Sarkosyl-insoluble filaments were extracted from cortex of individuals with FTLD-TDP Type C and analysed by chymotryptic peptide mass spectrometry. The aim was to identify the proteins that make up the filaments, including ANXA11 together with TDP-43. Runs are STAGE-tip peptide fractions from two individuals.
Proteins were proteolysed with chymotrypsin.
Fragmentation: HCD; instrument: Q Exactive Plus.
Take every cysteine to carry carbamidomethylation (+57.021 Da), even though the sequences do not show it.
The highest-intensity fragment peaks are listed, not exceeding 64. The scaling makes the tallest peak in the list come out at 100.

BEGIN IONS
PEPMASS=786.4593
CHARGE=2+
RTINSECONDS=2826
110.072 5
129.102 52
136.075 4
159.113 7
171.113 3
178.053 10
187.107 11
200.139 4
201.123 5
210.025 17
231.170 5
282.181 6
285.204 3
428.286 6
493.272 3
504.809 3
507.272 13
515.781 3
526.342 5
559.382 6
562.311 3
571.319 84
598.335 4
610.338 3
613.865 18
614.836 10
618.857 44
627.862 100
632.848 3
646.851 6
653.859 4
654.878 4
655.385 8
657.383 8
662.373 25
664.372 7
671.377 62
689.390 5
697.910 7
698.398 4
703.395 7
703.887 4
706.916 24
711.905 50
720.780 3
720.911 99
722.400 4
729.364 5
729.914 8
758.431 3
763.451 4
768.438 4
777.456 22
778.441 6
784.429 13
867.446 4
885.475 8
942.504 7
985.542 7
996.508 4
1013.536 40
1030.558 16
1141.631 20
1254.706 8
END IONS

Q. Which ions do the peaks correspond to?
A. 231.170 = y2 | 559.382 = y5 | 285.204 = b2 | 526.342 = b4 | 655.385 = b5 | 784.429 = b6 | 885.475 = b7 | 942.504 = b8 | 1013.536 = b9 | 507.272 = b9(2+) | 1141.631 = b10 | 571.319 = b10(2+) | 1254.706 = b11 | 627.862 = b11(2+) | 671.377 = b12(2+) | 720.911 = b13(2+) | 996.508 = b9-NH3 | 562.311 = b10-H2O(2+) | 618.857 = b11-H2O(2+) | 662.373 = b12-H2O(2+) | 711.905 = b13-H2O(2+) | 985.542 = a9 | 777.456 = prec-H2O(2+) | 159.113 = int SV-CO | 187.107 = int SV | 200.139 = int AK | 201.123 = int IS | 428.286 = int KISV

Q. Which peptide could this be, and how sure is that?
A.
1) KRLQEETGAKISVL | very high

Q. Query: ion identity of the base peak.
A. What appears at m/z 627.862 is b11(2+), namely the first 11 residues (KRLQEETGAKI), charge 2+.

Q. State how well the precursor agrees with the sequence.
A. m/z calculated: 786.4594. Resulting error: -0.1 ppm.

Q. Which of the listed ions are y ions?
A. y2 and y5.